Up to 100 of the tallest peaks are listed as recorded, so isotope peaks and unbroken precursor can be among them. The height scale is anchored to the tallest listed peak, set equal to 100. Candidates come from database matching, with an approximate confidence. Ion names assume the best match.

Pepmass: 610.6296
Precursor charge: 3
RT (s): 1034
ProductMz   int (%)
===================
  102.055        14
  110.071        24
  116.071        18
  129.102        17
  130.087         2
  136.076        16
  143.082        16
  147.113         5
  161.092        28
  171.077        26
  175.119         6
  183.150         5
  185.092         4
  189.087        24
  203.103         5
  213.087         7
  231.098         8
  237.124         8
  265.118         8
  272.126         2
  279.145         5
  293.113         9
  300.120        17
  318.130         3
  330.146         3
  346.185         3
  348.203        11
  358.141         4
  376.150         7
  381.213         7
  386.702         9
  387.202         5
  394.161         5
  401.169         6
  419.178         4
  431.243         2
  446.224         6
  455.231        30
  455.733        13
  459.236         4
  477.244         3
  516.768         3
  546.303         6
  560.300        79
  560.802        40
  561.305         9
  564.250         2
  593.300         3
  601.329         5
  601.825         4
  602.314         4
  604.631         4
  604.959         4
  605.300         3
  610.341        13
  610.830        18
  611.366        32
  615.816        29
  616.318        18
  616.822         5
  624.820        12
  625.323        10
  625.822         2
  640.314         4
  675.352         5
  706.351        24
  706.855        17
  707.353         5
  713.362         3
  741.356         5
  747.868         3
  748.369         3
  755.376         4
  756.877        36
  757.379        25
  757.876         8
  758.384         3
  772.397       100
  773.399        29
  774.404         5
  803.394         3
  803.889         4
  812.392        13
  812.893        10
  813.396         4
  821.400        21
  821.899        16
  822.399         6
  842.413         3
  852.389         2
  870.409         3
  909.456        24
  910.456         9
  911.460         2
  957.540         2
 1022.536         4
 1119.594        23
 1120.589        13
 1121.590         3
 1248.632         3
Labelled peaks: y1 at 175.119, y3 at 346.185, y5 at 546.303, y7 at 772.397, y7^2 at 386.702, y8 at 909.456, y8^2 at 455.231, y9 at 1022.536, y10 at 1119.594, y10^2 at 560.300, y11 at 1248.632, y11^2 at 624.820, y12^2 at 706.351, y13^2 at 756.877, y14^2 at 821.400, b2 at 189.087, b3 at 318.130, b4 at 419.178, y7-NH3 at 755.376, y8-H2O^2 at 446.224, y11-H2O^2 at 615.816, y13-H2O^2 at 747.868, y14-H2O^2 at 812.392, b2-H2O at 171.077, b3-H2O at 300.120, b4-H2O at 401.169, a2 at 161.092, precursor-H2O^3 at 604.631, int. TE-CO at 203.103, int. TE-H2O at 213.087, int. TE at 231.098, int. TY-CO at 237.124, int. TY at 265.118, int. YE at 293.113, int. PIH at 348.203, int. ETY-H2O at 376.150, int. ETY at 394.161, int. EPIH at 477.244, int. PIHPET at 675.352, immonium E at 102.055, immonium H at 110.071, immonium Y at 136.076, y7^2 iso1 at 387.202, y8^2 iso1 at 455.733, y10^2 iso1 at 560.802, y10^2 iso2 at 561.305, y11-H2O^2 iso1 at 616.318, y11-H2O^2 iso2 at 616.822, y11^2 iso1 at 625.323, y11^2 iso2 at 625.822, y12^2 iso1 at 706.855, y12^2 iso2 at 707.353, y13-H2O^2 iso1 at 748.369, y13^2 iso1 at 757.379, y13^2 iso2 at 757.876, y13^2 iso3 at 758.384, y7 iso1 at 773.399, y7 iso2 at 774.404, y14-H2O^2 iso1 at 812.893, y14-H2O^2 iso2 at 813.396, y14^2 iso1 at 821.899, y14^2 iso2 at 822.399, y8 iso1 at 910.456, y8 iso2 at 911.460, y10 iso1 at 1120.589, y10 iso2 at 1121.590
Putative IDs:
* STETYEPIHPETVGNR: 99%
PTMs: none
Chemical formula: C78H120N22O29
Monoisotopic mass: 1828.8592 Da
Matched intensity: 81%
Bond coverage: 11 of 15
Organism: Methanococcus maripaludis

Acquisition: Organisms in this study: Nitratidesulfovibrio vulgaris str. Hildenborough and Methanococcus maripaludis S2. Conditions of this sample: treatment: monoculture; material: whole cells; medium: CCMA medium, anaerobic, 37 °C; time: stationary phase. enzyme=trypsin. Instrument and fragmentation method: Orbitrap Exploris 480, HCD.